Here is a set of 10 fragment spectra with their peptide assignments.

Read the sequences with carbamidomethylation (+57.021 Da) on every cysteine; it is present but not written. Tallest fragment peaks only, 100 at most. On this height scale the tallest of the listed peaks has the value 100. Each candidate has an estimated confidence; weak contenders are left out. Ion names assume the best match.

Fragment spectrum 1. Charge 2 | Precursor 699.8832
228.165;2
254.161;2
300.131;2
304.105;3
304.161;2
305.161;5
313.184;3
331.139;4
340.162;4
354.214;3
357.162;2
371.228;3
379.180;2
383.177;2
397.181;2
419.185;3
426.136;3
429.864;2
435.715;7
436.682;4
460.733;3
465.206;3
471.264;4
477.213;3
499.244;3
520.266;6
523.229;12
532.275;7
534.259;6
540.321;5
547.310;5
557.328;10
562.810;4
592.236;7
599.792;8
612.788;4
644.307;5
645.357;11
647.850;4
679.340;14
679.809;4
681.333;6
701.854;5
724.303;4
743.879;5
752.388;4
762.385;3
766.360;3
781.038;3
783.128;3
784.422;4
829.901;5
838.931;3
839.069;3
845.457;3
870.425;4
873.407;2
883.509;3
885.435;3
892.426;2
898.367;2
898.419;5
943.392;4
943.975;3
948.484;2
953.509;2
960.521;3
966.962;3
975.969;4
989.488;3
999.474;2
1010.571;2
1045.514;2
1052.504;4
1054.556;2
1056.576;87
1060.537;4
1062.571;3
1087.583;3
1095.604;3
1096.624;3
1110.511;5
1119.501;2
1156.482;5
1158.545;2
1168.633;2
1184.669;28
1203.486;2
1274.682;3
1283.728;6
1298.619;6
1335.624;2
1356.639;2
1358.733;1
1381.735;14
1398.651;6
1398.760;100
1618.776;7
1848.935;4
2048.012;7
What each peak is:
304.161 y2 +ER
419.185 y3 +D
532.275 y4 +L
645.357 y5 +L
1056.576 y9
1184.669 y10 +K
1283.728 y11 +V
1095.604 b10
471.264 y8-18^2
520.266 y9-17^2
1398.760 prec
Rank 1: DVKPSNILLDER - firm
Mods: none
Formula: C60H103N17O21
Monoisotopic mass: 1397.7514 Da
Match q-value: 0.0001

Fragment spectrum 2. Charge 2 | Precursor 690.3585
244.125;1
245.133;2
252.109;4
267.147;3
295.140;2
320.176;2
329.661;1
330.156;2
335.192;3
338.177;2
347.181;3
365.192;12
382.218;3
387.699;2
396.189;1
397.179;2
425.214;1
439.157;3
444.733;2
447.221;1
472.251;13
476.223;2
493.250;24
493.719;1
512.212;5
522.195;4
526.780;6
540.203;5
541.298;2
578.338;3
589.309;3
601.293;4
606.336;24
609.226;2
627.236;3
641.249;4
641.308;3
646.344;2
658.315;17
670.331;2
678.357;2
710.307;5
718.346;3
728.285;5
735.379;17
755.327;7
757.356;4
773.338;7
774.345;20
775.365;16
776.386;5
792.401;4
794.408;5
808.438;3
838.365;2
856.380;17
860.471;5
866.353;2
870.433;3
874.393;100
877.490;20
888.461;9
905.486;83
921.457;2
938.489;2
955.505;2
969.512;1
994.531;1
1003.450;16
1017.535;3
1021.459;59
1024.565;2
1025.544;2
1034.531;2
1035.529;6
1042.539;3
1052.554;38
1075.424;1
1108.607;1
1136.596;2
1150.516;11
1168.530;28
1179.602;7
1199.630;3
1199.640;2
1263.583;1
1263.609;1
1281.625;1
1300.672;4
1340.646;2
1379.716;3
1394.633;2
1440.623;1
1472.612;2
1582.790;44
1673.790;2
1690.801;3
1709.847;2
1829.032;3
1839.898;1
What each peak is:
808.438 y7
955.505 y8 +F
1042.539 y9 +S
1179.602 y10 +H
338.177 b3 +SIH
425.214 b4 +S
776.386 b7 +FGF
938.489 y8-17
320.176 b3-18
1379.716 prec
Rank 1: SIHSFGFPNFVK - good
Mods: none
Formula: C67H94N16O16
Monoisotopic mass: 1378.7034 Da
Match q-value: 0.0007

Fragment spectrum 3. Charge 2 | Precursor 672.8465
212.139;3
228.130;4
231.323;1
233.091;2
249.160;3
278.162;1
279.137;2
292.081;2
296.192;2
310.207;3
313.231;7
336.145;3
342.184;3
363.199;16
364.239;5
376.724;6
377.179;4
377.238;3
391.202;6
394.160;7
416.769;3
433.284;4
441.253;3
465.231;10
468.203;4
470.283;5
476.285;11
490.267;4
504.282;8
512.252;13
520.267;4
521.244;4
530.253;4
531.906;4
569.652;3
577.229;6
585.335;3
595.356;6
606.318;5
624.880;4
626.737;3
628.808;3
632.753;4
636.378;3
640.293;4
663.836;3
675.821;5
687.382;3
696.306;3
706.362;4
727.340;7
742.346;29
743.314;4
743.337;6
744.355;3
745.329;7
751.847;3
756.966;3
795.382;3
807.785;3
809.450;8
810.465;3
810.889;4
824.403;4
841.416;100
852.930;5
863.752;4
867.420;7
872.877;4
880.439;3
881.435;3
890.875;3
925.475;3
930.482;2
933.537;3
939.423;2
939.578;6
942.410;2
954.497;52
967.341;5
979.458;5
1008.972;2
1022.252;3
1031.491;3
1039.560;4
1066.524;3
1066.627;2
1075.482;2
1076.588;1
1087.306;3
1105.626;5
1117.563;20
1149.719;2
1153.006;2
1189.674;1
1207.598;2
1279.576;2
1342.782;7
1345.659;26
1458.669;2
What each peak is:
512.252 y4
742.346 y6 +TE
841.416 y7 +V
954.497 y8 +I
1117.563 y9 +Y
228.130 b3 +GGL
391.202 b4 +Y
504.282 b5 +I
585.335 b6-18
476.285 a5
663.836 prec-18^2
394.160 int. TEY
Rank 1: GGLYIVTEYMAK - good
Mods: none
Formula: C62H97N13O18S
Monoisotopic mass: 1343.6795 Da
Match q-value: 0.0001

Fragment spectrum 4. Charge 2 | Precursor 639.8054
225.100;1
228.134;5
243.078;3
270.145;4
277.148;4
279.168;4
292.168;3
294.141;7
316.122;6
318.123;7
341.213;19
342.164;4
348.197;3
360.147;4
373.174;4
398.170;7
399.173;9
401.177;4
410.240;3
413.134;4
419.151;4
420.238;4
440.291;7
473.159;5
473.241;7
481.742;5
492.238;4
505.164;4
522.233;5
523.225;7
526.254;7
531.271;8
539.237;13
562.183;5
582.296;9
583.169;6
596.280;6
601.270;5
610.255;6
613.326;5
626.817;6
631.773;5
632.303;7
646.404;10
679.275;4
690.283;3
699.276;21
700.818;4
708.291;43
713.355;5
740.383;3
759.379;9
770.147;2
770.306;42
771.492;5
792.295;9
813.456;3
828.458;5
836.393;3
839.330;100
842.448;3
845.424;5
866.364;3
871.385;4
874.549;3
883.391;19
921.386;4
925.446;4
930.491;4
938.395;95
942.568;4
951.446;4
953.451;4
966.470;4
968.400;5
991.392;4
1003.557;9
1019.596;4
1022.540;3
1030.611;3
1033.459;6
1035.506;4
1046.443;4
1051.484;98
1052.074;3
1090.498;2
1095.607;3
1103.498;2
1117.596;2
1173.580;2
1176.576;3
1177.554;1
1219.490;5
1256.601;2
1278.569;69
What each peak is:
708.291 y6
839.330 y7 +M
938.395 y8 +V
1051.484 y9 +I
526.254 y9^2
228.134 b2 +NI
341.213 b3 +I
440.291 b4 +V
373.174 y3-18
690.283 y6-18
921.386 y8-17
1033.459 y9-18
505.164 int. EMED
Rank 1: NIIVMGEMEDK - good
Mods: none
Formula: C53H91N13O19S2
Monoisotopic mass: 1277.5996 Da
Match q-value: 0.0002

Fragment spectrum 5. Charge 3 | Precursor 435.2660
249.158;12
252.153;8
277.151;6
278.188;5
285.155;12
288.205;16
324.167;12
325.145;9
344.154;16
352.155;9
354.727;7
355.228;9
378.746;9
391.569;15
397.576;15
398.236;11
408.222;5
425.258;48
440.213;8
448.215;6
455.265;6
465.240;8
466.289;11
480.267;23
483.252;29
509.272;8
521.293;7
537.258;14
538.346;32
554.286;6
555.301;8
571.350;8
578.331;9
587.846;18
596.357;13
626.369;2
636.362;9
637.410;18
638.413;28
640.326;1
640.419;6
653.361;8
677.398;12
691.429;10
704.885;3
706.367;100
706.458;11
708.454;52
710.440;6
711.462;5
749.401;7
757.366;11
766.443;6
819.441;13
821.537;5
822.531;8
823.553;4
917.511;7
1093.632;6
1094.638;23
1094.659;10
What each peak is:
288.205 y2 +IR
425.258 y3 +H
538.346 y4 +L
637.410 y5 +V
708.454 y6 +A
354.727 y6^2
821.537 y7 +L
1093.632 y10 +GSQ
483.252 b5
766.443 b8 +LAV
691.429 y6-17
465.240 b5-18
578.331 b6-18
554.286 int. PGSQLA
Rank 1: LPGSQLAVLHIR - firm
Mods: none
Formula: C59H102N18O15
Monoisotopic mass: 1302.7772 Da
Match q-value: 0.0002

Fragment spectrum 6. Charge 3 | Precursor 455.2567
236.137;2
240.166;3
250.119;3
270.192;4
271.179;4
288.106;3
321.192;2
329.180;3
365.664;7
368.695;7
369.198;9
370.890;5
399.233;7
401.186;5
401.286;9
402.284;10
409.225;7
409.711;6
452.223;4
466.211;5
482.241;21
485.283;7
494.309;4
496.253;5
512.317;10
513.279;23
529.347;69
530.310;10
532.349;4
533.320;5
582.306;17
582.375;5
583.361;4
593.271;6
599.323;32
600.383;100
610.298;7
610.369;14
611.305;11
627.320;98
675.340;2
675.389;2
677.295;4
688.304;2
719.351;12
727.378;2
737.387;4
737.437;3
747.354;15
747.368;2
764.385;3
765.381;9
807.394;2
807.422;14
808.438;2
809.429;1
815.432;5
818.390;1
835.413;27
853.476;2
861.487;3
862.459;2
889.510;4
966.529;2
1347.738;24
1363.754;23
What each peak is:
401.286 y3 +LLR
529.347 y4 +Q
600.383 y5 +A
737.437 y6 +H
270.192 b2 +RL
399.233 b3 +E
513.279 b4 +N
627.320 b5 +N
764.385 b6 +H
835.413 b7 +A
482.241 b8^2 +Q
271.179 y2-17
512.317 y4-17
583.361 y5-17
496.253 b4-17
610.298 b5-17
747.354 b6-17
818.390 b7-17
485.283 a4
599.323 a5
807.422 a7
1363.754 prec
Rank 1: RLENNHAQLLR - firm
Mods: none
Formula: C57H98N22O17
Monoisotopic mass: 1362.7480 Da
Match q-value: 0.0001

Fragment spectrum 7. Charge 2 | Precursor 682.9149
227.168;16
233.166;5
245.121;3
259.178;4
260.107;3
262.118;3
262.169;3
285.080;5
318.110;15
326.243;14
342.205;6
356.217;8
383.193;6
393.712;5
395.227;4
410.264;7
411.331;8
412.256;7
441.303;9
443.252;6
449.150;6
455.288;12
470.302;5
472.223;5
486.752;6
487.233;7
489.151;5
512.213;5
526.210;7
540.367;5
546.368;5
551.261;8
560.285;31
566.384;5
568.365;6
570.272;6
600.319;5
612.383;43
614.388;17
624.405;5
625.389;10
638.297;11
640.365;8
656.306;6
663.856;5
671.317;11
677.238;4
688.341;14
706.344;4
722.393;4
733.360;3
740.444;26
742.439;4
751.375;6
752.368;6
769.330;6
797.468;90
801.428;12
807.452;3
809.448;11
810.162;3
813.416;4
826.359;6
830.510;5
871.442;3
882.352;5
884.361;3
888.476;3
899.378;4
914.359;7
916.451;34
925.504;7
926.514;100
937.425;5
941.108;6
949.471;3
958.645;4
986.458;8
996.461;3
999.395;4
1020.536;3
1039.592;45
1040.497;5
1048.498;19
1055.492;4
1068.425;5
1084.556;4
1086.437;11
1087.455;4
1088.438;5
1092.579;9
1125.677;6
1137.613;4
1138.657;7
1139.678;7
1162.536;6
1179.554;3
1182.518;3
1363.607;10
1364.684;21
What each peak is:
612.383 y6
740.444 y8 +GA
797.468 y9 +G
926.514 y10 +E
1039.592 y11 +L
1138.657 y12 +V
326.243 b3 +LLV
568.365 b5 +LE
625.389 b6 +G
342.205 int. VLE
455.288 int. LVLE
Rank 1: LLVLEGGAPGAVLR - good
Mods: none
Formula: C62H109N17O17
Monoisotopic mass: 1363.8187 Da
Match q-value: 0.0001

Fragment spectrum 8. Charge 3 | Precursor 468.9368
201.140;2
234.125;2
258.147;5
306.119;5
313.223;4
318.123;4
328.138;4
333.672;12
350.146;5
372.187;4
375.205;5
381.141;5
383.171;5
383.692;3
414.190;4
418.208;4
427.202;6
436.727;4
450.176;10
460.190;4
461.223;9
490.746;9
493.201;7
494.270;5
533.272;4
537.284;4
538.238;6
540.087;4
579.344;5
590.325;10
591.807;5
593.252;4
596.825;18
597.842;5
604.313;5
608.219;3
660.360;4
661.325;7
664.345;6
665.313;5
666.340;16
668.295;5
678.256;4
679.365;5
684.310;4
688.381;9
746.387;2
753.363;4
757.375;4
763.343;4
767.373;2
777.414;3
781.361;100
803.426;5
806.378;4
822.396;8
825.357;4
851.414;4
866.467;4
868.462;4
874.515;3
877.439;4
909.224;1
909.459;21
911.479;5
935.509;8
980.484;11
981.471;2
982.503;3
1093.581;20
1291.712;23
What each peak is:
418.208 y3 +ENR
684.310 y5 +EH
781.361 y6 +P
909.459 y7 +K
980.484 y8 +A
490.746 y8^2
1093.581 y9 +L
596.825 y10^2 +V
1291.712 y11 +V
538.238 y4-17
763.343 y6-18
313.223 int. LAK
Rank 1: IVVLAKPEHENR - firm
Mods: none
Formula: C62H105N19O18
Monoisotopic mass: 1403.7885 Da
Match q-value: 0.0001

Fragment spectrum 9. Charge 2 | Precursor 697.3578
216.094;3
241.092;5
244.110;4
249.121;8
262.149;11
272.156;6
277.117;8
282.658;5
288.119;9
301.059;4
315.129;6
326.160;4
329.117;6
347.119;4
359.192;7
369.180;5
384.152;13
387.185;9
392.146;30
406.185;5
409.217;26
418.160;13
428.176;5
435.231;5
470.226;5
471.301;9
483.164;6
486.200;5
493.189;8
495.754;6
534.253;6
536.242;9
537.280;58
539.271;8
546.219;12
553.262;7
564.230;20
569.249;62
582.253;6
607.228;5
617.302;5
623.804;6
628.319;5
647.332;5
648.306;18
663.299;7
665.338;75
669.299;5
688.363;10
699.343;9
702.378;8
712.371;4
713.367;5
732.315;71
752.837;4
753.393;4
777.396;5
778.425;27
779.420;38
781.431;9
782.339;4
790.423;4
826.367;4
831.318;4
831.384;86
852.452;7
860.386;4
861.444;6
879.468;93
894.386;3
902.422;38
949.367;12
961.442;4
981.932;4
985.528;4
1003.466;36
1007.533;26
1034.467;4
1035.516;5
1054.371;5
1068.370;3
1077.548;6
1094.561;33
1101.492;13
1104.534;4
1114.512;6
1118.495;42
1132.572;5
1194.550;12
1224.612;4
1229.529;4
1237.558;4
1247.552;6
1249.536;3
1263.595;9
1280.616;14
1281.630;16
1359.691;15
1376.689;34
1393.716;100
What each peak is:
262.149 y2 +SR
409.217 y3 +F
537.280 y4 +Q
665.338 y5 +Q
778.425 y6 +L
879.468 y7 +T
1007.533 y8 +Q
1094.561 y9 +S
1280.616 y11 +GE
387.185 b4
1132.572 b10
647.332 y5-18
648.306 y5-17
861.444 y7-18
495.754 y8-17^2
1077.548 y9-17
539.271 y9-17^2
1263.595 y11-17
369.180 b4-18
272.156 a3
359.192 a4
688.363 prec-18^2
1393.716 prec
1281.630 y11 M+1
Rank 1: LGESQTLQQFSR - firm
Mods: none
Formula: C59H96N18O21
Monoisotopic mass: 1392.6997 Da
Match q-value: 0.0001

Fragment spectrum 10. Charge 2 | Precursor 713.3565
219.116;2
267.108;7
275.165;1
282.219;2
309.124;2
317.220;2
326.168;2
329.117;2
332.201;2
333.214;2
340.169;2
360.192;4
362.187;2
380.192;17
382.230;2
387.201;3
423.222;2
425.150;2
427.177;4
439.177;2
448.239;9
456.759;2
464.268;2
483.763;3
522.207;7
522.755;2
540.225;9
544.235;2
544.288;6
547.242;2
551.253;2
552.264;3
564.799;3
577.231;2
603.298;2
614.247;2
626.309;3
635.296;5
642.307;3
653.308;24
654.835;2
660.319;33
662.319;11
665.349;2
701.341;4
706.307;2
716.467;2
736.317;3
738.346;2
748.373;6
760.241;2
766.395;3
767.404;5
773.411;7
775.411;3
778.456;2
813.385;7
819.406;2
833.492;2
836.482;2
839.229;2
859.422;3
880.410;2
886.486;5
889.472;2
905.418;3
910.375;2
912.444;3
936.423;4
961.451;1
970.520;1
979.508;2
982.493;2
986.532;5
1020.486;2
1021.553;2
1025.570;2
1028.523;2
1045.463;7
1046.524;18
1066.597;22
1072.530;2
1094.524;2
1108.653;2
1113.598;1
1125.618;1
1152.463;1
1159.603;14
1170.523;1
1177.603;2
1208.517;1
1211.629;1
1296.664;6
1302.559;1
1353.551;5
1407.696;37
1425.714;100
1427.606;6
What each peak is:
333.214 y3 +VSK
448.239 y4 +D
660.319 y6 +PD
773.411 y7 +L
387.201 y7^2
886.486 y8 +L
1046.524 y9 +C
1159.603 y10 +I
1296.664 y11 +H
267.108 b2 +EH
380.192 b3 +I
540.225 b4 +C
653.308 b5 +L
766.395 b6 +L
642.307 y6-18
1028.523 y9-18
362.187 b3-18
522.207 b4-18
635.296 b5-18
748.373 b6-18
423.222 b7-18^2
1425.714 prec
Rank 1: EHICLLPDDVSK - firm
Mods: only the fixed ones
Formula: C61H100N16O21S
Monoisotopic mass: 1424.6970 Da
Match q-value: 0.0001

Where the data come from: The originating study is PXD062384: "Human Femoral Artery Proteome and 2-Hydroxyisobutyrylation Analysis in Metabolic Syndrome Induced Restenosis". The sample material stems from Homo sapiens. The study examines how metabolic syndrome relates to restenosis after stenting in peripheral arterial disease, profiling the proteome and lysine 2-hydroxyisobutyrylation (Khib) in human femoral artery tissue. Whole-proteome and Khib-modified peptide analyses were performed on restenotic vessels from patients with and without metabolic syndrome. Digestion: trypsin. These spectra were measured on timsTOF Pro. Fragment peaks have been charge-reduced to 1+ wherever their charge could be determined.